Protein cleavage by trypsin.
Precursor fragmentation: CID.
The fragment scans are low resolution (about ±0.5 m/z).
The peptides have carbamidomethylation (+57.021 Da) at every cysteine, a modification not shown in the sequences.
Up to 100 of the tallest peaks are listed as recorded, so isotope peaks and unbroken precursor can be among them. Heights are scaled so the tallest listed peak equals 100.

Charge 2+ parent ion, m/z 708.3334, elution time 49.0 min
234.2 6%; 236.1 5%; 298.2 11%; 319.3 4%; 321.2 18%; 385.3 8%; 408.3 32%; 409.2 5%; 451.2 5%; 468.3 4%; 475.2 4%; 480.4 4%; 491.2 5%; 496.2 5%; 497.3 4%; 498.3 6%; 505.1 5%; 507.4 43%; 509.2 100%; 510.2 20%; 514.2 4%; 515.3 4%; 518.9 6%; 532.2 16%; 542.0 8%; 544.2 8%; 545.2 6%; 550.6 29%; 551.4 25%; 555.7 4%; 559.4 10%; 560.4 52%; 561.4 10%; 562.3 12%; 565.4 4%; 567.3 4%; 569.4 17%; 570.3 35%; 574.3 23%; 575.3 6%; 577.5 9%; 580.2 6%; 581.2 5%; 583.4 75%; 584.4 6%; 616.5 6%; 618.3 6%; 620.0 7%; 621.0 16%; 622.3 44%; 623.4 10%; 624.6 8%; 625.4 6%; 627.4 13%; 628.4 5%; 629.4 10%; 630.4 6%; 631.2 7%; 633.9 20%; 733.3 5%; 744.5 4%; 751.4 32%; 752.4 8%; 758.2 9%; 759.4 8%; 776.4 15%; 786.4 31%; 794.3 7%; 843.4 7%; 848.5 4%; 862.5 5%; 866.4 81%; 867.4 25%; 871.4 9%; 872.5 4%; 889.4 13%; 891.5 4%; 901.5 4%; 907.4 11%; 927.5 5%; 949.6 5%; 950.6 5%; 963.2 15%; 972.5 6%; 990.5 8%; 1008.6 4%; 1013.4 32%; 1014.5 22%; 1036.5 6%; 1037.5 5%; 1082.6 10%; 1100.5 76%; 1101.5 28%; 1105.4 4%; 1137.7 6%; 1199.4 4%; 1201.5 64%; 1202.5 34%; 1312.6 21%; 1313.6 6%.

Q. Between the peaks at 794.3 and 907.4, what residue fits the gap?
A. Subtraction gives 113.1, which matches the residue mass of leucine or isoleucine (L/I) (113.1).

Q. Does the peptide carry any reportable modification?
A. Yes. On the peptide: oxidation on M5.

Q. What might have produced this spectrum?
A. LTTSM[Oxidation]DEITSSSK
P(correct): 0.99

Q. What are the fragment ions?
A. 234.2 y2 | 298.2 b3-H2O | 321.2 y3 | 385.3 b4-H2O | 408.3 y4 | 409.2 y4 iso1 | 491.2 y5-H2O | 507.4 y9²⁺ | 509.2 y5 | 510.2 y5 iso1 | 532.2 b5-H2O | 622.3 y6 | 623.4 y6 iso1 | 733.3 y7-H2O | 751.4 y7 | 752.4 y7 iso1 | 776.4 b7-H2O | 794.3 b7 | 848.5 y8-H2O | 866.4 y8 | 867.4 y8 iso1 | 889.4 b8-H2O | 907.4 b8 | 990.5 b9-H2O | 1013.4 y9 | 1014.5 y9 iso1 | 1082.6 y10-H2O | 1100.5 y10 | 1101.5 y10 iso1 | 1201.5 y11 | 1202.5 y11 iso1

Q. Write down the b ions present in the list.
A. b7 and b8.

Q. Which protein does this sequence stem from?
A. Chemotaxis protein (B9G79_03390, A0A1Z3N5B9, Bdellovibrio bacteriovorus), residues 331 to 343.

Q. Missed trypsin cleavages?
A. No.